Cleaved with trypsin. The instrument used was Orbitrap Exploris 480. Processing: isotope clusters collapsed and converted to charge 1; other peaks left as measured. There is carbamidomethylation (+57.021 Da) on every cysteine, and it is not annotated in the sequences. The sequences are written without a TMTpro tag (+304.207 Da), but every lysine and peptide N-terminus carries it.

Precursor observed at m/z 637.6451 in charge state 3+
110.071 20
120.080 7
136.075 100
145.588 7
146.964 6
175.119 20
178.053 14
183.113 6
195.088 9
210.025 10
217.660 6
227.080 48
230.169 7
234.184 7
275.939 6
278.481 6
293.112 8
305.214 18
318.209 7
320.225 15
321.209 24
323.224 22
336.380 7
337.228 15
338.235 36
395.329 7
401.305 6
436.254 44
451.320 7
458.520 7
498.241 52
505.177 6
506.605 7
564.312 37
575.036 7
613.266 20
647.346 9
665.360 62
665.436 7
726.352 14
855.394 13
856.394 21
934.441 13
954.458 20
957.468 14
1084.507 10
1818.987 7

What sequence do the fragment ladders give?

Precursor m/z 637.6451 at 3+ works out to 1909.913 Da neutral mass.

y ions in order from the C-terminus, measured from water plus a proton (19.018):
y1 175.119: +156.101 = R
y 498.241: +323.122 = perhaps H + W (order unknown)
y 613.266: +115.025 = D
y 726.352: +113.086 = L/I
y 855.394: +129.042 = E
y 954.458: +99.064 = V
From the last y ion to the intact peptide (MH+): 956.46 = residues left unassigned

b ladder from the N-terminus, baseline proton = 1.007:
b1 436.254: +435.247 = M with the terminal +304.21
b2 564.312: +128.058 = Q
b3 665.360: +101.048 = T
b5 957.468: +292.108 = perhaps E + Y (order unknown)

Partial sequence: MQT<gap 292.108>VELD<gap 323.122>R. L is written for L/I.

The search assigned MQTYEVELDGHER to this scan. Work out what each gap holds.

YE accounts for the 292.108 gap (calc. 292.106).
GHE accounts for the 323.122 gap (calc. 323.123).
The whole peptide comes to 1909.916 Da, against 1909.913 measured.

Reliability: very strong, 99%
Annotation: 175.119 y1 +R, 498.241 y4 +GHE, 613.266 y5 +D, 726.352 y6 +L, 855.394 y7 +E, 954.458 y8 +V, 436.254 b1 +M, 564.312 b2 +Q, 665.360 b3 +T, 957.468 b5 +YE, 647.346 b3-H2O, 195.088 internal GH, 293.112 internal YE, 110.071 imm. H, 136.075 imm. Y, 305.214 cleaved tag